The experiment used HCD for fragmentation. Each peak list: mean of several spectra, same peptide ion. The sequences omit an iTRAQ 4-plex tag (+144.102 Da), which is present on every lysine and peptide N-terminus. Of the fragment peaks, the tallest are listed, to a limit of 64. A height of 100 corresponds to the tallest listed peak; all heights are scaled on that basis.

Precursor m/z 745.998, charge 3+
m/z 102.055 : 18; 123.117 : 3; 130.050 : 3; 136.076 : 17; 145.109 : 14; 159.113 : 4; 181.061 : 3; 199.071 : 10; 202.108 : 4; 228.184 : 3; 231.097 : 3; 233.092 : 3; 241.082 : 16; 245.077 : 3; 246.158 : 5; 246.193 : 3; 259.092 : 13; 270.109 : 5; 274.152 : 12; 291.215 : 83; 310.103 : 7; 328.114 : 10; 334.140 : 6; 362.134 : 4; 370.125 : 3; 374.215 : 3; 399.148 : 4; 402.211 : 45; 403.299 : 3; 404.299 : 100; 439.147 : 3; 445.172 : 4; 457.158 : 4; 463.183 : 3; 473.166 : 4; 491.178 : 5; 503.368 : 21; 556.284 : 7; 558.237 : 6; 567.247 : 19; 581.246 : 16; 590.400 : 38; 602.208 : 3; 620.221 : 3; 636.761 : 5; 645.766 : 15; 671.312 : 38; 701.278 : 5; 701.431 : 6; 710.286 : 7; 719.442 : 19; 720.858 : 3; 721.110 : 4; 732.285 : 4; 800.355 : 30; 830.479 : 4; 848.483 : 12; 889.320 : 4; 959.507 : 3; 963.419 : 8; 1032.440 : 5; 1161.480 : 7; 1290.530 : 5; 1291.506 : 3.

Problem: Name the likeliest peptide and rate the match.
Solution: EQPGDEYS[+79.9663]EEEESVLK - firm, 99%

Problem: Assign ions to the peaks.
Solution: 291.215: y1+, 404.299: y2+, 503.368: y3+, 590.400: y4+, 719.442: y5+, 848.483: y6+, 274.152: b1+, 402.211: b2+, 556.284: b4+, 671.312: b5+, 800.355: b6+, 963.419: b7+, 701.431: y5-H2O+, 830.479: y6-H2O+, 1032.440: b8-H3PO4+, 1161.480: b9-H3PO4+, 1290.530: b10-H3PO4+, 246.158: a1+, 374.215: a2+, 231.097: internal EE-CO, 241.082: internal EE-H2O, 245.077: internal DE, 259.092: internal EE, 270.109: internal PGD, 399.148: internal PGDE, 102.055: Imm-E, 136.076: Imm-Y, 145.109: cleaved tag